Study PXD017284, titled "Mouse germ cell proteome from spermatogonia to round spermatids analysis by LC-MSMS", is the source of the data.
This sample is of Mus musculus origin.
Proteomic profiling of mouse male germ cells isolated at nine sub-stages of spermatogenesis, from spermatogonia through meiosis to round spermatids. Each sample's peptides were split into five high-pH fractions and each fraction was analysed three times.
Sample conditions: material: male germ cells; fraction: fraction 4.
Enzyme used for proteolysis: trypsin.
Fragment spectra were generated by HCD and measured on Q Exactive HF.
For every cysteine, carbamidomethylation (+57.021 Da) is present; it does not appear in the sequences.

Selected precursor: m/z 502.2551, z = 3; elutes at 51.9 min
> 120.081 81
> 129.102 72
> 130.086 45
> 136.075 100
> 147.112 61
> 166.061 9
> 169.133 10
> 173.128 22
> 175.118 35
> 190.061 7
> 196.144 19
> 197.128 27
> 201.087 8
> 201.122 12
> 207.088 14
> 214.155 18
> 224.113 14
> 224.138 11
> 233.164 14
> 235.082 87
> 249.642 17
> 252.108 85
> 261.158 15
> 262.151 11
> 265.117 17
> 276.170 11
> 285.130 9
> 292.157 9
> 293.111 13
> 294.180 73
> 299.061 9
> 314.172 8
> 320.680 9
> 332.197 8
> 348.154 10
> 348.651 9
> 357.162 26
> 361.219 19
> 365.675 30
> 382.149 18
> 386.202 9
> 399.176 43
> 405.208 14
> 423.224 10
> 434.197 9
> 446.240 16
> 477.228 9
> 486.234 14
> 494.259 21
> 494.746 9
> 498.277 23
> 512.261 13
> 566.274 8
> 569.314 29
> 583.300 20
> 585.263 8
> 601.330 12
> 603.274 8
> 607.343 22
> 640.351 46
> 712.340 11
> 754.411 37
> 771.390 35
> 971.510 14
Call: QLYESLMAAHVSR
Match probability: 0.99
Alternatives: none in contention
Theoretical neutral mass: 1503.7504 Da; Precursor error: -4.6 ppm; Intensity explained: 26%; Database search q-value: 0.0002; Protein's organism: Mus musculus; Neutral mass: 1503.743 Da
Marked peaks: y1 175.118, y2 262.151, y3 361.219, y4 498.277, y4²⁺ 249.642, y5 569.314, y6 640.351, y6²⁺ 320.680, y7 771.390, y7²⁺ 386.202, y9 971.510, b3 405.208, b2-H2O 224.138, b5-H2O 603.274, a2 214.155, imm Y 136.075